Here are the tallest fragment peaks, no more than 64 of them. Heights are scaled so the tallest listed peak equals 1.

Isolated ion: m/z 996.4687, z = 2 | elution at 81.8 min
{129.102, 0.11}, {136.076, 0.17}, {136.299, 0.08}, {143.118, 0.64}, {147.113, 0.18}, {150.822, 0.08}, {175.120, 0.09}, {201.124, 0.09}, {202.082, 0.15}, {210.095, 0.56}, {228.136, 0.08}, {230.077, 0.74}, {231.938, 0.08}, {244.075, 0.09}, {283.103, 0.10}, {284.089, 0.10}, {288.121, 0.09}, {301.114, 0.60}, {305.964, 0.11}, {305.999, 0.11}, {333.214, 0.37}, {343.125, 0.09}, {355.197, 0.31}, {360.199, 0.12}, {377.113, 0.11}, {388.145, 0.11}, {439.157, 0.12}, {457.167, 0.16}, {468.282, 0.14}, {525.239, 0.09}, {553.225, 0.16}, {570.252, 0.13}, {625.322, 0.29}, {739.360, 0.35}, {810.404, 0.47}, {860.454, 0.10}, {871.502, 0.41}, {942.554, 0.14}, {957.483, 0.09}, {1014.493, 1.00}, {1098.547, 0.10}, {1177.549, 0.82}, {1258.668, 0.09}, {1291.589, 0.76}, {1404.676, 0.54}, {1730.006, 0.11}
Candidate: NDASSLLNYGFANYESVK 0.99
Elemental formula: C88H130N22O31
Calculated monoisotopic mass: 1990.9272 Da
Precursor error: -2.2 ppm
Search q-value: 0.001
Source protein: serine-type D-Ala-D-Ala carboxypeptidase (dacF, Q18BF4)
Position in protein: 269-286
Specificity: one end was not made by the enzyme
Residues the ladder does not order: N1-D2, S5-L6, Y14-E15, S16-V17
Peak annotations: y1-H2O+ (129.102); imm. Y (136.076); y1+ (147.113); internal SL (201.124); a2+ (202.082); internal LN (228.136); b2+ (230.077); b3-H2O+ (283.103); b3-NH3+ (284.089); b3+ (301.114); y3+ (333.214); b4+ (388.145); b5-H2O+ (457.167); b6-H2O+ (570.252); y5+ (625.322); y6+ (739.360); y7+ (810.404); y8+ (957.483); y9+ (1014.493); y10+ (1177.549); y11+ (1291.589); y12+ (1404.676)

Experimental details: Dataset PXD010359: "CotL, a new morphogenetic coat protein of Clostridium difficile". Source organism: Clostridioides difficile 630. Conditions of this sample: strain: 630; material: spores; extract: total spore proteins, urea 8 M. The peptides come from proteins digested with trypsin. For these measurements the instrument was Q Exactive HF and fragmentation was done by HCD.